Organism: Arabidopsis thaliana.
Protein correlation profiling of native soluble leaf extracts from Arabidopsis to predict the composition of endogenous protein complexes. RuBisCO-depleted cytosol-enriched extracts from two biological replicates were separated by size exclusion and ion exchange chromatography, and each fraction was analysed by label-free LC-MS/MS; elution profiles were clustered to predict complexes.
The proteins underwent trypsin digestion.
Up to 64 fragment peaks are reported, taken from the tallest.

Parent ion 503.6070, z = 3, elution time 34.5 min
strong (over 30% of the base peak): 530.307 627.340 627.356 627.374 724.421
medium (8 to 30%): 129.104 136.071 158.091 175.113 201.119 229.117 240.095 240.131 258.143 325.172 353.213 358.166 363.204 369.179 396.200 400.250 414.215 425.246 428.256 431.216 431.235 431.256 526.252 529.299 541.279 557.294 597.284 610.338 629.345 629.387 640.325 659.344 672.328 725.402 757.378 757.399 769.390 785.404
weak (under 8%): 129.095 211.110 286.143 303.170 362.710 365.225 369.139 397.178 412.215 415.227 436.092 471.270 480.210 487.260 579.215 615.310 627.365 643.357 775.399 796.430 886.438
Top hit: VEEKEGIPPVQQR (99%)
PTMs: none; Formula: C65H109N19O22; Calculated monoisotopic mass: 1507.7995 Da; Precursor mass error: -0.2 ppm; Neutral mass: 1507.799 Da; Residues the ladder does not order: V1-E2, K4-E5, Q11-R13
Ions assigned:
627.356 → y5
724.421 → y6
530.307 → y4
229.117 → b2
672.328 → b6
431.235 → y3
201.119 → a2
785.404 → b7
597.284 → b5-H2O
414.215 → y3-NH3
358.166 → b3
610.338 → y5-NH3
158.091 → y1-NH3
659.344 → b12-NH3 2+
362.710 → y6 2+
615.310 → b5
211.110 → b2-H2O